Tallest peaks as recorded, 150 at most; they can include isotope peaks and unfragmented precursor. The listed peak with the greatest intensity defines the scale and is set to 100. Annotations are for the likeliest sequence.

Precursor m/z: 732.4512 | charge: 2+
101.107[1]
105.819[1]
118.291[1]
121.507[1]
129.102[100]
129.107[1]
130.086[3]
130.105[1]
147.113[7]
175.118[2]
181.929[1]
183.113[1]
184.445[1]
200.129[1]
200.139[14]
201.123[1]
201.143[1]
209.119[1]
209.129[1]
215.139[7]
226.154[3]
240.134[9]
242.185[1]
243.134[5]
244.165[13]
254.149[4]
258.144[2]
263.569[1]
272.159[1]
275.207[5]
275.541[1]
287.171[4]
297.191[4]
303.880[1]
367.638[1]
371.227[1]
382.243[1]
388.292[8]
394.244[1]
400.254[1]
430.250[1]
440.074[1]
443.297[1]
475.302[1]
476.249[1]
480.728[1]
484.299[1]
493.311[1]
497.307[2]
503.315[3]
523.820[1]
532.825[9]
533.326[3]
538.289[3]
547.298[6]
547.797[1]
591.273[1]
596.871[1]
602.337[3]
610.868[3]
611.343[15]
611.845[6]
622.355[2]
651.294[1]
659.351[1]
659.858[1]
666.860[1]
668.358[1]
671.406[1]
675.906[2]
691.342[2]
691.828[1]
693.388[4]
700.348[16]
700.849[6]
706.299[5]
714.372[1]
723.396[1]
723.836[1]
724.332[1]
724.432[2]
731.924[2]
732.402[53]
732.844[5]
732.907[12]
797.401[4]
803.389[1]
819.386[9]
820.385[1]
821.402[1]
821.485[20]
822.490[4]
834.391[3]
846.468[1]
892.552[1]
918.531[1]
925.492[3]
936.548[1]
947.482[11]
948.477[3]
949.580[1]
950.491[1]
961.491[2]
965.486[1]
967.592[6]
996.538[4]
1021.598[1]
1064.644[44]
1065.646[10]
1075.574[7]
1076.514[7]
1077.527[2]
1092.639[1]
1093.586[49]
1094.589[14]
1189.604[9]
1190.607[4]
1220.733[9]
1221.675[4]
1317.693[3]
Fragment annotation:
129.102  y1-H2O
1064.644  y10
244.165  y2
1065.646  y10 isotope
1220.733  b12
532.825  y10²⁺
147.113  y1
967.592  y9
254.149  b3-H2O
297.191  int AKP
287.171  int SAK
226.154  y2-H2O
533.326  y10²⁺ isotope
610.868  b12²⁺
130.086  y1-NH3
675.906  y13²⁺
497.307  b5
622.355  int PPAKVE
400.254  b4
443.297  y4
130.105  y1-H2O isotope
596.871  y11²⁺
394.244  int AKPP
1021.598  b10
183.113  b2-H2O
484.299  y9²⁺
1092.639  b11
201.123  b2
382.243  b4-H2O
101.107  Imm-K
892.552  b9
671.406  y6
523.820  y10-H2O²⁺
272.159  b3
493.311  int PPAKV
949.580  y9-H2O
Proposed peptide: LSAKPPAKVEAKPK (prob. 99%)
Mods: none | Monoisotopic mass: 1462.8871 Da | Cleavages seen: 11 of 13 | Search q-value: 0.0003 | Source protein: Non-histone chromosomal protein HMG-14 (HMGN1, P05114) | Protein positions: 24-37 | Organism: Homo sapiens | Measured neutral mass: 1462.888 Da

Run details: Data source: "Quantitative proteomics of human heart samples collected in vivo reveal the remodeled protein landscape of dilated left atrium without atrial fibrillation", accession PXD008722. Source species: Homo sapiens. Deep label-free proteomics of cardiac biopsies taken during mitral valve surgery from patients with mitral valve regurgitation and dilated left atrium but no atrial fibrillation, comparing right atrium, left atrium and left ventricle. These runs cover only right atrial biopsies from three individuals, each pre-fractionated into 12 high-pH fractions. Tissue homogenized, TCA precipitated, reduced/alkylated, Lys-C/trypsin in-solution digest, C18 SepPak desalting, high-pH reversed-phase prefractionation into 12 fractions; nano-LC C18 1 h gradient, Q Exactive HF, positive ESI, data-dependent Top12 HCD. Recorded for this sample: material: right atrium biopsy; clinical group: mitral valve regurgitation; fraction: 10. The protein sample was treated with trypsin for digestion. Acquired with HCD fragmentation.